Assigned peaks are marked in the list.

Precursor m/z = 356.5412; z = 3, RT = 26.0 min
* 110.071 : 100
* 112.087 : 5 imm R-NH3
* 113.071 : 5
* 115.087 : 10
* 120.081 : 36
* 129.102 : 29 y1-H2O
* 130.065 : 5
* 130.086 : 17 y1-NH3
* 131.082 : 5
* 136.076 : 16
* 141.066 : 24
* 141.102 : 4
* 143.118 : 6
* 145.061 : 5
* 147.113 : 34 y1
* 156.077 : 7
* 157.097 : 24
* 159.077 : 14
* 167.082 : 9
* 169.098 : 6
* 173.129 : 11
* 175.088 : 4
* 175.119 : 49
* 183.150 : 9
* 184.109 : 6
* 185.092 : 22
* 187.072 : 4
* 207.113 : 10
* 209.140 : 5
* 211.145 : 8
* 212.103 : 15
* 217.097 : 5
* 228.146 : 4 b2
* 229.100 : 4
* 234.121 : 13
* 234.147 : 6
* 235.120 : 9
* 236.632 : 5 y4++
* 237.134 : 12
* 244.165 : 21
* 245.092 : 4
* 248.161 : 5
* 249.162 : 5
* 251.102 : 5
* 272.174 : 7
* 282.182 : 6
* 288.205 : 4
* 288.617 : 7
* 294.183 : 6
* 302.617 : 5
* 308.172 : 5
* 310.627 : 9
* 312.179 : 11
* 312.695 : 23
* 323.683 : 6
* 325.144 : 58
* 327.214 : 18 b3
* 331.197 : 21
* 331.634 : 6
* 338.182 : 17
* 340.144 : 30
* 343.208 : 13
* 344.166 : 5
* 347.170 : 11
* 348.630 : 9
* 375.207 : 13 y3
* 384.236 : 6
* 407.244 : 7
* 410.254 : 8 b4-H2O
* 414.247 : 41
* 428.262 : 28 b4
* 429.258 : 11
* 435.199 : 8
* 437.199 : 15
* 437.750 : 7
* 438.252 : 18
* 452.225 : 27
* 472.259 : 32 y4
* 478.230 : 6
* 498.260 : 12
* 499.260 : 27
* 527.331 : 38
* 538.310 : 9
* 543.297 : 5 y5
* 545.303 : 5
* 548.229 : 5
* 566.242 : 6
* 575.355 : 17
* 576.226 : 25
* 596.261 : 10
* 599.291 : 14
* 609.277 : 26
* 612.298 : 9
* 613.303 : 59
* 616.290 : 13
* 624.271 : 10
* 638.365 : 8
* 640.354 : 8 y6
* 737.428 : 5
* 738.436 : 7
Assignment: RAVTPAPPMK
Confidence: strong, 90%
Could also be: n/a
PTMs: none
Molecular formula: C47H82N14O12S
Theoretical neutral mass: 1066.5957 Da
Explained intensity: 14%
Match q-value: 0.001
Neutral mass: 1066.602 Da
Stretches of unproven order: R1-A2, P8-M9

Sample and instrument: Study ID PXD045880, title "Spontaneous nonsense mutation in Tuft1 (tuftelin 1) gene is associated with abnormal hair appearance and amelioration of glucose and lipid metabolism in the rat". The biological material was derived from Rattus norvegicus. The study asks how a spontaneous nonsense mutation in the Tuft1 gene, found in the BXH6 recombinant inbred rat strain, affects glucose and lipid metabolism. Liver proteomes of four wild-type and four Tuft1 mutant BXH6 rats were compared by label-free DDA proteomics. Conditions of this sample: strain: BXH6 recombinant inbred; material: liver; genotype: Tuft1 nonsense mutant. Digestion protease: trypsin. Run on Orbitrap Exploris 480, fragmented with HCD.